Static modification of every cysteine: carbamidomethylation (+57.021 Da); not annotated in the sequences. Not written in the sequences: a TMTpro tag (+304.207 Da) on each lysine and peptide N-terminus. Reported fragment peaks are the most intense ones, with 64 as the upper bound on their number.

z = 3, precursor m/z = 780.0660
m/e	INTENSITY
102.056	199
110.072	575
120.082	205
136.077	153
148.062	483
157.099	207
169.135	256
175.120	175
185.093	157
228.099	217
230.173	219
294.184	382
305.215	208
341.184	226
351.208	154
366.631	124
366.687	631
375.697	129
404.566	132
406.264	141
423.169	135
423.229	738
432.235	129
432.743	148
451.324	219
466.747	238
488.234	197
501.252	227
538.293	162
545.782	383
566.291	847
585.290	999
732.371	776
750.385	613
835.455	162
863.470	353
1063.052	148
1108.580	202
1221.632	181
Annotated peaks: [(148.062, "y1 +E"), (488.234, "y5"), (585.290, "y6 +P"), (406.264, "b1 +T"), (566.291, "b2 +C"), (750.385, "b4 +PS"), (863.470, "b5 +I"), (1108.580, "b8 +SSA"), (1221.632, "b9 +I"), (732.371, "b4-H2O"), (538.293, "a2"), (157.099, "VG internal"), (185.093, "PS internal"), (294.184, "PPV internal"), (341.184, "PVGS internal"), (102.056, "Imm-E"), (305.215, "whole tag")]
Best hit: TCPSISSAISSAVTSPPVGSE
Confidence in the match: high
Formula: C92[13C]7H165N23[15N]2O37S
Monoisotopic mass: 2337.1694 Da
Bond coverage: 9 of 20
Protein's organism: Mus musculus

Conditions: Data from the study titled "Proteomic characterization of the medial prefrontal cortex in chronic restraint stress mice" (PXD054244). The sample comes from Mus musculus. Conditions of this sample: material: medial prefrontal cortex. Protein cleavage by trypsin. Instrument | Orbitrap Fusion Lumos.